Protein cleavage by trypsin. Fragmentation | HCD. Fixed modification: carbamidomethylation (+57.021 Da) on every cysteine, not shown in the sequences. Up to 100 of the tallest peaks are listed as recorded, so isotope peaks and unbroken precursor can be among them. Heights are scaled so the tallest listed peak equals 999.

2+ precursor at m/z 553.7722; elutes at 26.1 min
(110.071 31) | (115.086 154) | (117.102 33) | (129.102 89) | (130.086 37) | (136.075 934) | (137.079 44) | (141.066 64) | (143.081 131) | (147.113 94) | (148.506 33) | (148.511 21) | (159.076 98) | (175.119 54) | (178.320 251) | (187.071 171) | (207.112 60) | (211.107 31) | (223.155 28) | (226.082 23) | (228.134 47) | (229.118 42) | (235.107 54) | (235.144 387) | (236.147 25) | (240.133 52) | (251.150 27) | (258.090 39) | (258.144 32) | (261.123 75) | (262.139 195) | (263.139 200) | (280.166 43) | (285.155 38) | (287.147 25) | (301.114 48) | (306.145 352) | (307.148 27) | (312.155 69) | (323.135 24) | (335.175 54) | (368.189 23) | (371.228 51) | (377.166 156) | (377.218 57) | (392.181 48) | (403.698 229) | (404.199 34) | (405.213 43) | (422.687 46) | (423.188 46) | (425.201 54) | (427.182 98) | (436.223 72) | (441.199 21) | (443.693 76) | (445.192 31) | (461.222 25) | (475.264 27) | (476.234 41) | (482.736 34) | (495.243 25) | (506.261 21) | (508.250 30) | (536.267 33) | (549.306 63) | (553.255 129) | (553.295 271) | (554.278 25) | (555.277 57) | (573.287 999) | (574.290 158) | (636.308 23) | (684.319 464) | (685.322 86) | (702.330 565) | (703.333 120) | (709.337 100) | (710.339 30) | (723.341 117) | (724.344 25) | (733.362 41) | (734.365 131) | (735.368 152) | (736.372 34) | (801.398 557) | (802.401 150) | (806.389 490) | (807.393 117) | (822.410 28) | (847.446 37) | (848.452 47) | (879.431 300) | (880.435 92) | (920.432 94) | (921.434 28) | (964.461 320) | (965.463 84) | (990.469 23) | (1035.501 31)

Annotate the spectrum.
y1	147.113
y2	262.139
y3	377.166
y4	476.234
y5	573.287
y5²⁺	287.147
y6	702.330
y7	801.398
y8	964.461
y8²⁺	482.736
y9	1035.501
b2	143.081
b3	306.145
b4	405.213
y1-H2O	129.102
y1-NH3	130.086
y6-H2O	684.319
a2	115.086
a4	377.218
int. AY-CO	207.112
int. VE-H2O	211.107
int. VE	229.118
int. AY	235.107
int. YV-CO	235.144
int. YV	263.139
int. PVD	312.155
int. YVE	392.181
int. PVDD	427.182
int. EPVD	441.199
imm. Y	136.075
imm. Y 13C	137.079
int. YV-CO 13C	236.147
b3 13C	307.148
y5 13C	574.290
y6-H2O 13C	685.322
y6 13C	703.333
y7 13C	802.401
y8 13C	965.463

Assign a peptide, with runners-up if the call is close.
{"AAYVEPVDDK": 0.99}

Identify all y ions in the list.
y1, y2, y3, y4, y5, y6, y7, y8 and y9.

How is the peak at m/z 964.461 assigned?
Peak at m/z 964.461, assigned y8: the last 8 residues (YVEPVDDK), charge 1+.

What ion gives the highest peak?
Peak at m/z 573.287, assigned y5: the last 5 residues (PVDDK), charge 1+.

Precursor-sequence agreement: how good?
Calculation gives m/z 553.7719, hence an error of +0.6 ppm.